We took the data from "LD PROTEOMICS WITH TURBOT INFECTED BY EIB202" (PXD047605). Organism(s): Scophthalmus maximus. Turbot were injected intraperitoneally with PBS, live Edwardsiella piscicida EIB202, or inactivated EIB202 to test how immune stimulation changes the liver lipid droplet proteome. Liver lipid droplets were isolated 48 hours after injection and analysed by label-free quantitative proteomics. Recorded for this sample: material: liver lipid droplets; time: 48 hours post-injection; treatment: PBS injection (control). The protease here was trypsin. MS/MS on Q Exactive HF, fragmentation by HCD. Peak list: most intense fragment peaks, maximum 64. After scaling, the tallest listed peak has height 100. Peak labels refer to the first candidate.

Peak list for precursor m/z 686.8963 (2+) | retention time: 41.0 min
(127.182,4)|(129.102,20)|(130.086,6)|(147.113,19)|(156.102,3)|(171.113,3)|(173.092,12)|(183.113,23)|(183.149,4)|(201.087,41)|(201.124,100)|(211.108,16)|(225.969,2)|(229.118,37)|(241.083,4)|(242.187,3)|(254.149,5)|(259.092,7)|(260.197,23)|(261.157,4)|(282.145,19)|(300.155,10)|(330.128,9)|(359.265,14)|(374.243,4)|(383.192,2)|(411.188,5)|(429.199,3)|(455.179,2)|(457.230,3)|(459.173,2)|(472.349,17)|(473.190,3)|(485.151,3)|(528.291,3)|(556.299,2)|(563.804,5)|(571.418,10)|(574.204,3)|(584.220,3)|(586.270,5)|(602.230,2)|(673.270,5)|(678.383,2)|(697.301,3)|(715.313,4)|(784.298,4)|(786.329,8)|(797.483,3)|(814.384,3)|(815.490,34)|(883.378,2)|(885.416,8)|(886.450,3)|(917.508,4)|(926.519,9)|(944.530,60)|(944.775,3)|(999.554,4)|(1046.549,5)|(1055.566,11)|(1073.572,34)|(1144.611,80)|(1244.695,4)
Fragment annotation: 147.113 y1 +K; 261.157 y2 +N; 374.243 y3 +L; 917.508 y8; 1046.549 y9 +E; 1244.695 y11 +VV; 999.554 b9; 129.102 y1-18; 130.086 y1-17; 678.383 prec-17^2
Sequence: KVVEMGLEILNK
Match confidence: 90%
Runners-up: none
PTMs: none
Error: -1.1 ppm
Intensity explained: 9%
Observed mass: 1371.778 Da
Order not shown by the fragments: M5-I9